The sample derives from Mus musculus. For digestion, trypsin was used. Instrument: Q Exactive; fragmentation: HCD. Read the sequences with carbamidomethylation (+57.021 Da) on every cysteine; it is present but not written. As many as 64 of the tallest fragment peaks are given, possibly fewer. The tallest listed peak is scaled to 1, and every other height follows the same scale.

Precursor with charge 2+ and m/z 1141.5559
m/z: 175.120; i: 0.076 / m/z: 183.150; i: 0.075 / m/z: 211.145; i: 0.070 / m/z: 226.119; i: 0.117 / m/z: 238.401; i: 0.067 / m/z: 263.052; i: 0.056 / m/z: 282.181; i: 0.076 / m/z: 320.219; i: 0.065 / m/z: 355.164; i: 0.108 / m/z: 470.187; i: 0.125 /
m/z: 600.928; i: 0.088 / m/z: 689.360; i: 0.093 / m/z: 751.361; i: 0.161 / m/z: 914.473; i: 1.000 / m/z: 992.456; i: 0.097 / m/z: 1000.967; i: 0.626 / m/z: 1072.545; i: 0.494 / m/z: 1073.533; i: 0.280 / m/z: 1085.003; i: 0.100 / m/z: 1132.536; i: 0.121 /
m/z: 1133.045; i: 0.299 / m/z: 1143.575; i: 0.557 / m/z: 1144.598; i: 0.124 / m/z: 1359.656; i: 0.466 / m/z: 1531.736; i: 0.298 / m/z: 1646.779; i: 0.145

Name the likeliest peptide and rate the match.
LPAPQEDTASEAGTPQGEVQTR - high

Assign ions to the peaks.
175.12 [y1], 183.15 [a2], 211.15 [b2], 226.12 [int(PQ)], 282.18 [b3], 355.16 [int(PQE)], 470.19 [int(PQED)], 689.36 [y6], 751.36 [b7], 914.47 [y8], 1000.97 [y19(2+)], 1072.55 [y10], 1085.00 [y21(2+)], 1132.54 [precursor-H2O(2+)], 1133.05 [precursor-NH3(2+)], 1143.58 [y11], 1359.66 [y13], 1531.74 [y15], 1646.78 [y16]

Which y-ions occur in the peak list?
y1, y6, y8, y10, y11, y13, y15, y16, y19 and y21.

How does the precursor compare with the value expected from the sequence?
Theoretical m/z = 1141.5484, thus error = +6.6 ppm.

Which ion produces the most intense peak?
The ion at m/z 914.473 is y8, corresponding to the last 8 residues (PQGEVQTR), charge 1+.